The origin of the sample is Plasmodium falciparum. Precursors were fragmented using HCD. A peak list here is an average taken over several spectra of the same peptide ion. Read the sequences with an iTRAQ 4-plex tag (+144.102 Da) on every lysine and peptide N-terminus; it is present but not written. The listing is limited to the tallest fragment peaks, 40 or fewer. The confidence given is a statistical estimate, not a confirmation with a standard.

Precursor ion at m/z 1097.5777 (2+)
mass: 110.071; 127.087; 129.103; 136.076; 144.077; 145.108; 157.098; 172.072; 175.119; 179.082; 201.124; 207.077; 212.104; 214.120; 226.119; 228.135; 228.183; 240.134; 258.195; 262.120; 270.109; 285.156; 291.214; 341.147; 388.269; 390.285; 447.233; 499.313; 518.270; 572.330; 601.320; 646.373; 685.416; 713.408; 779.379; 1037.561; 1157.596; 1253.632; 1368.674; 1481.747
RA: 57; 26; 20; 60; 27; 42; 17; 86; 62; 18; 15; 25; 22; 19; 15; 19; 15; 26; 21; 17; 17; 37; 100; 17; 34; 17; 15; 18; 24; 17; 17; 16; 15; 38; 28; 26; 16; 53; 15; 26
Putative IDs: {"LNGGNIIDSEFLMGMVIAR": "90%"}
Formula: C93[13C]3H160N25[15N]O28S2
Matched intensity: 33%
Bonds covered: 7 of 18
Ions assigned: 175.119 -> y1; 646.373 -> y6; 1037.561 -> y9; 1253.632 -> y11; 1368.674 -> y12; 1481.747 -> y13; 258.195 -> b1; 713.408 -> b6; 1157.596 -> b10; 572.330 -> y5-NH3; 685.416 -> a6; 285.156 -> GNI internal; 145.108 -> tag ion